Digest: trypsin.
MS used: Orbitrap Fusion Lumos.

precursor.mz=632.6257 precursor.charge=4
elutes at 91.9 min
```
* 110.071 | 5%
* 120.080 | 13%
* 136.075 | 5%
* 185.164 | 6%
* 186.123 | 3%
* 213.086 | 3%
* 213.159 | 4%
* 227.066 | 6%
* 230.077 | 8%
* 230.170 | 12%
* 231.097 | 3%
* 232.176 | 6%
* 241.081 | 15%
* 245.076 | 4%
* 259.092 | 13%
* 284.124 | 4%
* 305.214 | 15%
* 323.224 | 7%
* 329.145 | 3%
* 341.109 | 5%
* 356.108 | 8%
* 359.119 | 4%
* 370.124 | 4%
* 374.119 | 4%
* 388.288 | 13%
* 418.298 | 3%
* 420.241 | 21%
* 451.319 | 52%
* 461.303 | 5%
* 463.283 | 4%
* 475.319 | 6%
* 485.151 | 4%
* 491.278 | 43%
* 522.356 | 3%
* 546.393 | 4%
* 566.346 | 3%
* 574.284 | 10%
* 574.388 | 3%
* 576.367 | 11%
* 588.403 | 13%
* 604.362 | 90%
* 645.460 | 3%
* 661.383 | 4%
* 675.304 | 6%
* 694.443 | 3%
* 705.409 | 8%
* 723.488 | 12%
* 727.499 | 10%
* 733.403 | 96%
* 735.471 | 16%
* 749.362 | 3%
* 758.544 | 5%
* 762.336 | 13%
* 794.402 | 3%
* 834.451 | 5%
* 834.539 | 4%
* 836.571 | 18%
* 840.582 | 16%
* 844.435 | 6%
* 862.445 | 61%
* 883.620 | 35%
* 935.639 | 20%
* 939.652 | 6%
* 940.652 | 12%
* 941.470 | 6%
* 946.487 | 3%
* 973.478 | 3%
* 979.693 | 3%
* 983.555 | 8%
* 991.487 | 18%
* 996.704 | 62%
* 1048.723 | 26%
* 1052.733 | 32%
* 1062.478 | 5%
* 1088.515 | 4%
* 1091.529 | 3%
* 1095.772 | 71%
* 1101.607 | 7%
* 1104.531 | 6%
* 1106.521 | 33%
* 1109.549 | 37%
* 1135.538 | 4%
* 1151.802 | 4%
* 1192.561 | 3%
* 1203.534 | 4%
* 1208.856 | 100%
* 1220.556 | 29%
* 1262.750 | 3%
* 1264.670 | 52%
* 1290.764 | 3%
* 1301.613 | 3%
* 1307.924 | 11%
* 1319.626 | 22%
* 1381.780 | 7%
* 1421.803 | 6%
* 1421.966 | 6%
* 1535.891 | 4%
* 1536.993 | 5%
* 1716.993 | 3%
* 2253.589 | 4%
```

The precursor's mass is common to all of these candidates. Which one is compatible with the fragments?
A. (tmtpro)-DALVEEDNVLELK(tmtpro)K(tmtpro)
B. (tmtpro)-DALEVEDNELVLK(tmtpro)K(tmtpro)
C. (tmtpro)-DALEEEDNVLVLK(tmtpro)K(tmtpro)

(tmtpro)-DALEEEDNVLVLK(tmtpro)K(tmtpro), listed as C. b and y ions matched: 6 for A, 10 for B and 17 for C.

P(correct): 99%
Matched peaks:
  185.164 int VL-28
  213.159 int VL
  227.066 int ED-18
  230.077 int DN
  231.097 int EE-28
  241.081 int EE-18
  245.076 int ED
  259.092 int EE
  305.214 intact tag
  329.145 int DNV
  341.109 int EDN-18
  356.108 int EED-18
  359.119 int EDN
  374.119 int EED
  420.241 b1
  451.319 y1
  463.283 a2
  491.278 b2
  546.393 int LK(tmtpro)
  576.367 a3
  604.362 b3
  645.460 int VLK(tmtpro)
  705.409 a4
  733.403 b4
  758.544 int LVLK(tmtpro)
  834.451 a5
  844.435 b5-18
  862.445 b5
  883.620 y2
  973.478 b6-18
  991.487 b6
  996.704 y3
  1095.772 y4
  1106.521 b7
  1192.561 a8
  1203.534 b8-17
  1208.856 y5
  1220.556 b8
  1301.613 b9-18
  1307.924 y6
  1319.626 b9
  1421.966 y7
  1536.993 y8